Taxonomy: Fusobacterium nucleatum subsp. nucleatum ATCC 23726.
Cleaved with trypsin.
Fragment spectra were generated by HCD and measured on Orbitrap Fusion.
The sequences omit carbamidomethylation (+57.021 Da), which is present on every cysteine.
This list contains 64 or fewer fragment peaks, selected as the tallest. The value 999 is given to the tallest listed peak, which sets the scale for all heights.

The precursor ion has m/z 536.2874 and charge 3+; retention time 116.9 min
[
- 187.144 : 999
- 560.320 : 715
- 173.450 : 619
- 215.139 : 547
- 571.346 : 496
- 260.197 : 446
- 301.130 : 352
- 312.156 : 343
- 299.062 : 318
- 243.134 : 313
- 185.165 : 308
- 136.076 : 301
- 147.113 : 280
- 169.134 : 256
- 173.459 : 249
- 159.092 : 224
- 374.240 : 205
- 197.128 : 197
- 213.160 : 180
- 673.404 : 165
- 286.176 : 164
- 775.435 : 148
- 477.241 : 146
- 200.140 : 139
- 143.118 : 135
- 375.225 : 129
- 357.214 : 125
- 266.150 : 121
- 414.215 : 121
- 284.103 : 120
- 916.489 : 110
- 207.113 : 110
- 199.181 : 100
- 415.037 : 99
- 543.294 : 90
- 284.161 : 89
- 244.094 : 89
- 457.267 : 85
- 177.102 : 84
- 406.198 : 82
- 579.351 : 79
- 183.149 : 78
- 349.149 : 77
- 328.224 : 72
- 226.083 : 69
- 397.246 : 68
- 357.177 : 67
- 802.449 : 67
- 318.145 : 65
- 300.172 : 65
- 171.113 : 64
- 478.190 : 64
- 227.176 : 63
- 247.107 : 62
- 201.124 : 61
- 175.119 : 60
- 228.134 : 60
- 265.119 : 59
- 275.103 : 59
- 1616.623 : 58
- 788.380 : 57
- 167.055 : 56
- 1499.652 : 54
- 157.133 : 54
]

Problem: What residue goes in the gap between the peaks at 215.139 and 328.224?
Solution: A difference of 113.085 is observed; it matches leucine or isoleucine (L/I), residue mass 113.084.

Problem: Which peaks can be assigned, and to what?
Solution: y1 at 147.11, y2 at 260.20, y3 at 374.24, y4 at 560.32, y5 at 673.40, y6 at 802.45, y7 at 916.49, b2 at 215.14, b3 at 328.22, b4 at 457.27, y3-NH3 at 357.21, y4-NH3 at 543.29, b2-H2O at 197.13, b7-NH3 at 788.38, a2 at 187.14, internal IL-CO at 199.18, internal NI-CO at 200.14, internal NE-H2O at 226.08, internal IL at 227.18, internal NI at 228.13, internal LE at 243.13, internal NE at 244.09, internal IW at 300.17, internal WN at 301.13, internal YAN at 349.15, internal NEI at 357.18, internal LEY at 406.20, internal IWN at 414.22, imm. Y at 136.08, imm. W at 159.09

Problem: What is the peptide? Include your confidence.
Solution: TILEYANEIWNIK, confident, 99%

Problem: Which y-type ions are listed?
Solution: y1, y2, y3, y4, y5, y6 and y7.